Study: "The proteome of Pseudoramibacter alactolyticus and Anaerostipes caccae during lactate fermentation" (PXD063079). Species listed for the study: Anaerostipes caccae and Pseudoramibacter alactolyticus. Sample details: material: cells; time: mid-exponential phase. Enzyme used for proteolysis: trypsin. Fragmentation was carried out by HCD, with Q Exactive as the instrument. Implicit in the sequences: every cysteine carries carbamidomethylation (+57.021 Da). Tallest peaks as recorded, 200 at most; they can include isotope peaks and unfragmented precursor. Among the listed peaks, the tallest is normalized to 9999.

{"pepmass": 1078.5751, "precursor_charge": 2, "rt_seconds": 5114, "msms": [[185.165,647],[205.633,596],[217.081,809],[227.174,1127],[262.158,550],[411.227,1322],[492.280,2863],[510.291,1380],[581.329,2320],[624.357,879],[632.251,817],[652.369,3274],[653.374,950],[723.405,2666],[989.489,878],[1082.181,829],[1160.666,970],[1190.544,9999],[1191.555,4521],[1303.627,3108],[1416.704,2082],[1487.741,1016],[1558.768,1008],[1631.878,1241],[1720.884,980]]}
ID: QVISVAAALIPFLENDDANR
Confidence: 90%
Other candidates: n/a
Mods: none
Calculated monoisotopic mass: 2155.1273 Da
Matched intensity: 74%
Protein: DNA-directed RNA polymerase subunit beta (rpoB, E6MHM9)
Position in protein: 647-666
Stretches of unproven order: Q1-A6, P11-R20
Explained peaks: {"227.174": "internal-LI", "411.227": "b4-NH3", "510.291": "b5-NH3", "581.329": "b6-NH3", "652.369": "b7-NH3", "653.374": "b7-NH3 13C", "723.405": "b8-NH3", "1190.544": "y10", "1191.555": "y10 13C", "1303.627": "y11", "1416.704": "y12", "1487.741": "y13", "1558.768": "y14"}